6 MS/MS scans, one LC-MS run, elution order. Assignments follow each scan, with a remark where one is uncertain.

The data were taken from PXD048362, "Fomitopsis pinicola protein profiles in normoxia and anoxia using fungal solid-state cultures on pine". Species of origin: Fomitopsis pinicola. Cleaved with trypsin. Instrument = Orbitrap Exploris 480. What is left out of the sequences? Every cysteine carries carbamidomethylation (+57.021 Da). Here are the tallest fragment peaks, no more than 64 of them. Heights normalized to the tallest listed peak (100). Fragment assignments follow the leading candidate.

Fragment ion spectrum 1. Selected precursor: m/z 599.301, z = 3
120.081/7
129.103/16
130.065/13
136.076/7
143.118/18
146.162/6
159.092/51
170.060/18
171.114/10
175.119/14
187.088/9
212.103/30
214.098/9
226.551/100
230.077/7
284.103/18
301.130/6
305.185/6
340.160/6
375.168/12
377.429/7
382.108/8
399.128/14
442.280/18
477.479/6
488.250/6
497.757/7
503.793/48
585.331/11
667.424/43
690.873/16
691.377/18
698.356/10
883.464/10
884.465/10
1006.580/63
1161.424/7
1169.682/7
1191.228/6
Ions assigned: y1 at 175.119; y4 at 442.280; y6 at 667.424; y10 at 1006.580; y10^2 at 503.793; y11^2 at 585.331; y13^2 at 690.873; b2 at 301.130; b2-17 at 284.103; b3-17 at 399.128; internal AV-28 at 143.118; internal AV at 171.114; internal PN at 212.103; internal ND at 230.077; internal PGNA at 340.160; internal PNY at 375.168; immonium Y at 136.076; immonium W at 159.092; y13^2 iso1 at 691.377
Possible peptides:
* WNDPNYPGNAPKPAVR, strong, 90%
PTMs: none | Formula: C81H118N24O23 | Matched intensity: 60% | Cleavages seen: 7 of 15 | Observed mass: 1794.881 Da | Termini: one end was not made by the enzyme

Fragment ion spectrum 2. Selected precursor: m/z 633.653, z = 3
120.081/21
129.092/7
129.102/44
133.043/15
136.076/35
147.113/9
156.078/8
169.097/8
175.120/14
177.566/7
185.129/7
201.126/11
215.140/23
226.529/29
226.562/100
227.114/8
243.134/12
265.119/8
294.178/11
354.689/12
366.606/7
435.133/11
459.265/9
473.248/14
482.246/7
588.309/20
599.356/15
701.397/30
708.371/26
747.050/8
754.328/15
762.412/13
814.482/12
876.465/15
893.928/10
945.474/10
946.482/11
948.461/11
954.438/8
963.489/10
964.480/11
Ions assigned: y1 at 156.078; y2 at 227.114; y7 at 708.371; y7^2 at 354.689; b5 at 599.356; b6 at 762.412; b7 at 876.465; b8 at 963.489; b8^2 at 482.246; b8-18 at 945.474; b8-18^2 at 473.248; immonium Y at 136.076; b8-18 iso1 at 946.482
Possible peptides:
* RLVTEYNSPMPAVDVAH, strong, 90%
PTMs: none | Formula: C83H131N23O26S | Matched intensity: 28% | Cleavages seen: 7 of 16 | Observed mass: 1897.937 Da | Termini: one end was not made by the enzyme

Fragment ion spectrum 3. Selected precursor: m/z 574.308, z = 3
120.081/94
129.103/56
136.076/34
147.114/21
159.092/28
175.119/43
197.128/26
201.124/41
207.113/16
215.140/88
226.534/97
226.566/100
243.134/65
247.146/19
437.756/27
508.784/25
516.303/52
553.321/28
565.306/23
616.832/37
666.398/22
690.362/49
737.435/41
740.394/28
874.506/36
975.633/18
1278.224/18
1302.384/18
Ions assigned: y5 at 553.321; y6 at 666.398; y7 at 737.435; y8 at 874.506; y8^2 at 437.756; y10^2 at 508.784; y12^2 at 616.832; y13^2 at 690.362; b2 at 243.134; a2 at 215.140; internal VF at 247.146; immonium F at 120.081
Possible peptides:
* EIVFSEAAHAIHVGAR(me), weak, 40%
* other, weak, 60%
Observed mass: 1719.902 Da

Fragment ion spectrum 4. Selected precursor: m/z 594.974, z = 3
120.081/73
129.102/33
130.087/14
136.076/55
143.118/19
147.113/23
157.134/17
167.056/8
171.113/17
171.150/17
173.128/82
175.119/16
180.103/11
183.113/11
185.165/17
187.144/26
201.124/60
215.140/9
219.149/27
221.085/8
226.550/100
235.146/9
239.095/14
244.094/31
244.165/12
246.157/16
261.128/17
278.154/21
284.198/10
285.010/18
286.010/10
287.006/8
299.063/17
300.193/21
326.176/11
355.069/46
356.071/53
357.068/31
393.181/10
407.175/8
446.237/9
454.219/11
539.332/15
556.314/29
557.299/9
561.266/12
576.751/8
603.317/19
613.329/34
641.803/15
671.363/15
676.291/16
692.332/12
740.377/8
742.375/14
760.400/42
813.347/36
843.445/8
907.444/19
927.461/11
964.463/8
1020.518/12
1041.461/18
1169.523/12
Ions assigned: y1 at 175.119; y2 at 246.157; y4 at 446.237; y5 at 561.266; y6 at 676.291; y7 at 813.347; y7^2 at 407.175; y9 at 1041.461; y10 at 1169.523; y11^2 at 641.803; y12^2 at 692.332; b2 at 201.124; b3 at 300.193; y10-17^2 at 576.751; b2-18 at 183.113; a2 at 173.128
Possible peptides:
* SLVVTLQDIHDDAEAR with an M+1 precursor, very strong, 99%
PTMs: none | Formula: C75H124N22O28 | Matched intensity: 25% | Cleavages seen: 12 of 15 | Observed mass: 1781.900 Da (M+1 peak)

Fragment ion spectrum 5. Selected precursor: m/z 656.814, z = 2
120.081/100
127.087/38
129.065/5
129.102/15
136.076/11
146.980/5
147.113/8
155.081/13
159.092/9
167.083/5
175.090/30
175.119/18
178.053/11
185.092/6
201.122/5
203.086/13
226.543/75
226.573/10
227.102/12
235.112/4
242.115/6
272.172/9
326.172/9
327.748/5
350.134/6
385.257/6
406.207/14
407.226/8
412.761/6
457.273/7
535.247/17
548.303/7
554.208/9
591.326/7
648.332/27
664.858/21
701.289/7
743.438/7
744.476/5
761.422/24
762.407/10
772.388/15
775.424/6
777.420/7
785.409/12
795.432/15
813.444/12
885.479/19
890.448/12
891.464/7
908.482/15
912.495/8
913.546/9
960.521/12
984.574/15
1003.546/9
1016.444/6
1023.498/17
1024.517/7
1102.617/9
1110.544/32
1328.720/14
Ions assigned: y1 at 175.119; y4 at 406.207; y6 at 648.332; y7 at 761.422; y8 at 908.482; y9 at 1023.498; y10 at 1110.544; b2 at 203.086; y8-17 at 891.464; a2 at 175.090; internal SDF at 350.134; immonium F at 120.081
Possible peptides:
* AMSDFLVE(me)SGSR, weak, 40%
* other, weak, 60%
Observed mass: 1311.613 Da

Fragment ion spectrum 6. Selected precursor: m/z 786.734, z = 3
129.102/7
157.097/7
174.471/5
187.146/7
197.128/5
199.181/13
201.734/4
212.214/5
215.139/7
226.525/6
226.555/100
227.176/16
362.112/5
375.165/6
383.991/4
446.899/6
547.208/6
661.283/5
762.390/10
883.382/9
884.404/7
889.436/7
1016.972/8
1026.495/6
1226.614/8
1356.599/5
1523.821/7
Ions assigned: y8 at 889.436; y9 at 1026.495; y11 at 1226.614; y14^2 at 762.390; b2 at 227.176; a2 at 199.181; internal SCN at 362.112
Possible peptides:
* LLVSCNFPSISIHSGLAQEER with an M+1 precursor, weak, 50%
* LLVSCN(deam)FPSISIHSGLAQEER, weak, 40%
Observed mass: 2357.180 Da (M+1 peak)